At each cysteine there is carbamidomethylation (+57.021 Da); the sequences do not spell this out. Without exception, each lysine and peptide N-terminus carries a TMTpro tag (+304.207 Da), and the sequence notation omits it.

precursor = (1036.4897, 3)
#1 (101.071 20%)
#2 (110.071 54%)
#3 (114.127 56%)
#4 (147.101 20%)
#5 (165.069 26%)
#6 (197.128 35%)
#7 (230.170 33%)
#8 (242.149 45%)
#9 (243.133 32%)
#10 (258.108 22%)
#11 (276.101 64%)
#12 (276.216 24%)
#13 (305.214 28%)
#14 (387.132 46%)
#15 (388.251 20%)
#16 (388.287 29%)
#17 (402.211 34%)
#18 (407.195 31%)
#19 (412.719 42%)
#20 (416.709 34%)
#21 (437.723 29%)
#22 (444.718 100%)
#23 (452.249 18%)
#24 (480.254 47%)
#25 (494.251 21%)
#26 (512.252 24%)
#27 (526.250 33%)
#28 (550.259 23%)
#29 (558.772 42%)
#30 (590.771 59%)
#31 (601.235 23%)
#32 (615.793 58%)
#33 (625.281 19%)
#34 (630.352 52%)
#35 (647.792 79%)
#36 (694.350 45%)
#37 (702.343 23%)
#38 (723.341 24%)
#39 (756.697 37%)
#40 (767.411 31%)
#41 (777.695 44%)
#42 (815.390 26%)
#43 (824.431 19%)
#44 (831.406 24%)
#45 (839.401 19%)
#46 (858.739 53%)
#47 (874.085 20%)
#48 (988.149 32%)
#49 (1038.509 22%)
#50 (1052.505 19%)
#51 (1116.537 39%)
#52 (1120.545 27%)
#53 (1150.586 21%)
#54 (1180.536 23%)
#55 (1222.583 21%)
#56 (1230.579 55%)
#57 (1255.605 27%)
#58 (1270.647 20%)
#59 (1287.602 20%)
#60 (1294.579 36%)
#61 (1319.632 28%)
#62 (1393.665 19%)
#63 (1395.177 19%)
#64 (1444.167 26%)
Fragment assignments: 101.071 = immonium Q | 110.071 = immonium H | 242.149 = y2-H2O | 243.133 = y2-NH3 | 305.214 = cleaved tag | 407.195 = y3 | 444.718 = b5 2+ | 452.249 = b1 | 526.250 = b6 2+ | 590.771 = b7 2+ | 630.352 = b3-CH4SO | 647.792 = b8 2+ | 694.350 = b3 | 767.411 = b4-CH4SO | 824.431 = b5-CH4SO | 831.406 = b4 | 839.401 = int(Y(+79.97)KY) | 1116.537 = b7-CH4SO | 1150.586 = int(PTY(+79.97)KYL) | 1180.536 = b7 | 1222.583 = b14 2+ | 1230.579 = b8-CH4SO | 1294.579 = b8
Proposed peptide: M(+15.99)QNHGYENPTY(+79.97)KYLEQM(+15.99)QI
Confidence: toss-up, 60%
Lower-ranked matches: M(+15.99)QNHGYENPTYKY(+79.97)LEQM(+15.99)QI [long shot, 30%]; M(+15.99)QNHGYENPT(+79.97)YKYLEQM(+15.99)QI [long shot, 10%]
From protein: Amyloid beta precursor like protein 2 (APLP2, Q06481); Location: 745-763; Measured neutral mass: 3106.447 Da

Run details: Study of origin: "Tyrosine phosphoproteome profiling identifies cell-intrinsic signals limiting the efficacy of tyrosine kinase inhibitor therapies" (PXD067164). This sample is of Homo sapiens origin. Conditions of this sample: material: cultured cancer cells; medium: RPMI-1640 with 10% FBS; extract: phosphotyrosine peptide immunoprecipitation then Fe-NTA enrichment. enzyme=trypsin. Recorded with HCD fragmentation (instrument: Orbitrap Exploris 480).